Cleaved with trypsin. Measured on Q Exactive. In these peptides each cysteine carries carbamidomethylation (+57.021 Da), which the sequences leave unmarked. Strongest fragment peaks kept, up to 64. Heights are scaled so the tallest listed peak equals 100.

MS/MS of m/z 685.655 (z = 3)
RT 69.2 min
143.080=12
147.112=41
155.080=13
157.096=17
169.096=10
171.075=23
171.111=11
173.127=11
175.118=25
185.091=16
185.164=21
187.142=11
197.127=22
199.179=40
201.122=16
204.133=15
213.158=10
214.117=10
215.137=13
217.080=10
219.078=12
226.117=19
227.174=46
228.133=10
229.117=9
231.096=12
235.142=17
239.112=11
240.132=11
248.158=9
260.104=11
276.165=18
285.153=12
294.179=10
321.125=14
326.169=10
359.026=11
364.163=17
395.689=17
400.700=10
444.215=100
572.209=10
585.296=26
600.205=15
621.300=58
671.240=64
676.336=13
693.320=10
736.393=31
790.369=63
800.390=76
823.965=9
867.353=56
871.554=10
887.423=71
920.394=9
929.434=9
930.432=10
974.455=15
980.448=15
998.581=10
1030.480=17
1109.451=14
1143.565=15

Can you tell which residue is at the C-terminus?
Lysine, K.

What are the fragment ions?
147.112,y1 +K
204.133,y2 +G
364.163,y3 +C
693.320,y6 +TEV
790.369,y7 +P
395.689,y7(2+)
887.423,y8 +P
444.215,y8(2+)
974.455,y9 +S
600.205,b5
671.240,b6 +A
867.353,b8 +PV
980.448,b9 +I
219.078,a2
572.209,a5

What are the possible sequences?
1. DMDTHAPVITSPPTEVCGK (prob. 0.99)

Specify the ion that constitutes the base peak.
The peak at m/z 444.215 comes from y8(2+), that is, the last 8 residues (PPTEVCGK), charge 2+.

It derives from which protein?
Zyxin (zyx, A0A671WFN3), residues 419 to 437.